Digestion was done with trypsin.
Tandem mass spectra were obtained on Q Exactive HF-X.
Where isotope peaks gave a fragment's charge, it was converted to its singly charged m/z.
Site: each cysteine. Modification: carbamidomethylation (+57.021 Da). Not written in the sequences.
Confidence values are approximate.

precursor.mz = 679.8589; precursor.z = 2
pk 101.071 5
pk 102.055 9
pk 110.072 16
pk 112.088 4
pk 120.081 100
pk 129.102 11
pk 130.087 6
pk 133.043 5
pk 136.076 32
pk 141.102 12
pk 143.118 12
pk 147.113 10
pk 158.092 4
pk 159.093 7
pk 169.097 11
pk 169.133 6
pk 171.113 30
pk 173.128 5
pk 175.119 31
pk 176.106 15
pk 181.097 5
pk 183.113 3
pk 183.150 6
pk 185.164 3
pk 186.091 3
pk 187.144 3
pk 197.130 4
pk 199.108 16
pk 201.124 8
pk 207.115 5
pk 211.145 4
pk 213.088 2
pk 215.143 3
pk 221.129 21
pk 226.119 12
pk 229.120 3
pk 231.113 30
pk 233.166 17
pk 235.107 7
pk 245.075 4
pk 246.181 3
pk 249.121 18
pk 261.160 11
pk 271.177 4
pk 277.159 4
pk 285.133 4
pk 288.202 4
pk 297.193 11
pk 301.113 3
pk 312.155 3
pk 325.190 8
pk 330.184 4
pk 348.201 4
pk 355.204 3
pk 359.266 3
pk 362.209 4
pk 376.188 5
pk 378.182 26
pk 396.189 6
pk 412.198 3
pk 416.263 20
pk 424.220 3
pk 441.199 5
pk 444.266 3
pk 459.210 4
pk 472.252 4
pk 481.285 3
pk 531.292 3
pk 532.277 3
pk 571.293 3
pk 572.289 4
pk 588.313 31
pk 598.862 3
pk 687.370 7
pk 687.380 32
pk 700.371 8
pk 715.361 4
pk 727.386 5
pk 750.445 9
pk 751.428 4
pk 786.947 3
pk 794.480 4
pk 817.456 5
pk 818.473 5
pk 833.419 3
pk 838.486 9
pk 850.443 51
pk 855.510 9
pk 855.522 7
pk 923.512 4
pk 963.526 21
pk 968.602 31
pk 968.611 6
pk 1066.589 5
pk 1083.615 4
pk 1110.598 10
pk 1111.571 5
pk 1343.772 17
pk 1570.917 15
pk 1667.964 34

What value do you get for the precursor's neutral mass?
1357.703 Da, from (m/z − 1.00728) × 2.

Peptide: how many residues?
11 amino acid residues.

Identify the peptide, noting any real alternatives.
FTFLYVGDQLR [secure]

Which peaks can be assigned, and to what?
101.071 -> imm. Q, 112.088 -> imm. R-NH3, 120.081 -> imm. F, 136.076 -> imm. Y, 158.092 -> y1-NH3, 175.119 -> y1, 221.129 -> a2, 231.113 -> b2-H2O, 233.166 -> internal FL-CO, 249.121 -> b2, 261.160 -> internal FL, 271.177 -> y2-NH3, 288.202 -> y2, 301.113 -> internal GDQ, 362.209 -> internal TFL, 378.182 -> b3-H2O, 396.189 -> b3, 416.263 -> y3, 531.292 -> y4, 571.293 -> y5-NH3, 588.313 -> y5, 687.380 -> y6, 833.419 -> y7-NH3, 850.443 -> y7, 963.526 -> y8, 1110.598 -> y9

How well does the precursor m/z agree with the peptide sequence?
By calculation the m/z is 679.8588, which means an error of +0.2 ppm.